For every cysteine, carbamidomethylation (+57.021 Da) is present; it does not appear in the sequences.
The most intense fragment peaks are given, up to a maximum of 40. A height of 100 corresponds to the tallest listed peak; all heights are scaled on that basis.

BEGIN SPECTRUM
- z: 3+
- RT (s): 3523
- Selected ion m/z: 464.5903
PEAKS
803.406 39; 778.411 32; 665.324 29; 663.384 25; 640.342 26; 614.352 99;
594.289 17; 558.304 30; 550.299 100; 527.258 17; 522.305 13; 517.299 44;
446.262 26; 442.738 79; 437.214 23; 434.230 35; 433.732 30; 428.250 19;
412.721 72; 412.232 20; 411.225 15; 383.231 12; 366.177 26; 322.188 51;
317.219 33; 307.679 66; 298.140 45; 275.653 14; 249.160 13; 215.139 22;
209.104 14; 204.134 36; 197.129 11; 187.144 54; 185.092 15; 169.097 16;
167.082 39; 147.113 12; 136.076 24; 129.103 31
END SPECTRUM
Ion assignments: 147.113 y1 +K, 204.134 y2 +G, 317.219 y3 +I, 446.262 y4 +E, 517.299 y5 +A, 614.352 y6 +P, 307.679 y6^2, 322.188 b3 +IAH, 550.299 b5 +LD, 275.653 b5^2, 663.384 b6 +I, 778.411 b7 +D, 129.103 y1-H2O, 428.250 y4-H2O, 522.305 a5, 169.097 internal PA, 209.104 internal AH, 298.140 internal PAE, 366.177 internal HLD, 411.225 internal PAEI, 437.214 internal AHLD
Putative peptide: IAHLDIDPAEIGK
Assignment confidence: 0.99
Other possibilities: n/a
Monoisotopic mass: 1390.7456 Da; Precursor mass error: +2.5 ppm; Explained intensity: 56%; Precursor neutral mass: 1390.749 Da; Order not shown by the fragments: I1-H3, L4-D5
Probable co-eluting peptide: EMLTLYLDHQK (3+, m/z 464.24): 412.232 y3, 527.258 y4, 640.342 y5, 803.406 y6

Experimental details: Organism of origin: Moorella thermoacetica ATCC 39073. The sample: strain: ATCC 39073. The protease here was trypsin. Peptides were fragmented with HCD and the spectra were recorded on Orbitrap Fusion Lumos.